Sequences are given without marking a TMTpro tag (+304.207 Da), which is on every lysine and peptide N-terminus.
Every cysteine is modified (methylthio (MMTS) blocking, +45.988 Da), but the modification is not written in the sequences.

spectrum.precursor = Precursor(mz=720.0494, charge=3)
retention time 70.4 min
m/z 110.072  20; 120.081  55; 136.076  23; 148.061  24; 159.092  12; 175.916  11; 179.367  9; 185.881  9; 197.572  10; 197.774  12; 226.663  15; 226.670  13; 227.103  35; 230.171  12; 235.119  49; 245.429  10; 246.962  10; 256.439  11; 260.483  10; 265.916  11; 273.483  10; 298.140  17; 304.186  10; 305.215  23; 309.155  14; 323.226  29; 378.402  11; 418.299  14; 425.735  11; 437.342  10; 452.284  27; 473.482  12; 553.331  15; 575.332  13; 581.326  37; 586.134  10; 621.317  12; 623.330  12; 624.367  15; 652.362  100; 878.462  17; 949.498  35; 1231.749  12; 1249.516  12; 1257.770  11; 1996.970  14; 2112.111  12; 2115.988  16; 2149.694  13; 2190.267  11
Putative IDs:
- FEAPEALFQPHLINVE (0.65)
Fragment matches: imm. H (110.072) | imm. F (120.081) | y1 (148.061) | int EAP (298.140) | cleaved tag (305.215) | b1 (452.284) | a2 (553.331) | int PHLIN (575.332) | b2 (581.326) | a3 (624.367) | b3 (652.362) | b5 (878.462) | b6 (949.498)

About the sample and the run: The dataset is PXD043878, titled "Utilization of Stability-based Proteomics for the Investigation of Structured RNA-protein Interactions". Organism: Homo sapiens. Conditions of this sample: strain: LNCaP; material: nuclear lysate. Proteolytic enzyme: trypsin. Fragmentation was carried out by HCD, with Orbitrap Exploris 480 as the instrument.